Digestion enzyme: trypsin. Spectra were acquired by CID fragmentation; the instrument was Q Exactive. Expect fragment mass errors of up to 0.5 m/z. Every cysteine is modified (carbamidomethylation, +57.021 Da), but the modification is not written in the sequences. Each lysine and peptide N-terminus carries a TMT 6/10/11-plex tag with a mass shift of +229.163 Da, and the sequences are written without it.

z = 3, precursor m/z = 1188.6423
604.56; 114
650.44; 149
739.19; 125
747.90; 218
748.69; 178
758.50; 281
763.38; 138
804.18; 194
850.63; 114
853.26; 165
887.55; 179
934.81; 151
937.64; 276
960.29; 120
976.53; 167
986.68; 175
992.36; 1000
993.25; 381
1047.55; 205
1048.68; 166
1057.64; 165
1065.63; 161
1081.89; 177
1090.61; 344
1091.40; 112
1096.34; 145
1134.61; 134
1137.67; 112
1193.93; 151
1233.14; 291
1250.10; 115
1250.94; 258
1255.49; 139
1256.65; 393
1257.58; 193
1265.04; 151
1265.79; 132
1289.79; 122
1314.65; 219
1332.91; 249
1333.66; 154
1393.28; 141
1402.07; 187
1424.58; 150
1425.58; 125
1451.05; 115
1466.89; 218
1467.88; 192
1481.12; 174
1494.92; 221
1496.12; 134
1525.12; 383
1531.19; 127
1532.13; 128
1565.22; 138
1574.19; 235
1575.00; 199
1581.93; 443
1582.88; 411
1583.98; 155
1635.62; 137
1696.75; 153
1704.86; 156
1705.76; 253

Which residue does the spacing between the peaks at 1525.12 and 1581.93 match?
With a residue mass of 57.02, glycine (G) matches the gap of 56.81.

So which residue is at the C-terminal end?
Residue: lysine (K).

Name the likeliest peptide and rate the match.
SSVFLSWTKPIYDGGCEIQGYIVEK
Match confidence: confident
Could also be: none in contention

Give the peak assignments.
b13 2+ = 992.36, y12 = 1581.93, y12 iso1 = 1582.88, y11 = 1525.12, y6 = 937.64, b9 = 1494.92, y10 = 1467.88, b22 2+ = 1481.12, b11 2+ = 853.26, y7 = 1065.63, b12 2+ or y20 3+ = 934.81, b17 2+ = 1193.93, y18 2+ = 1265.04, b21 2+ = 1424.58, b4 = 650.44, y9-H2O = 1289.79, b6 = 850.63, y3 = 604.56, b8 = 1137.67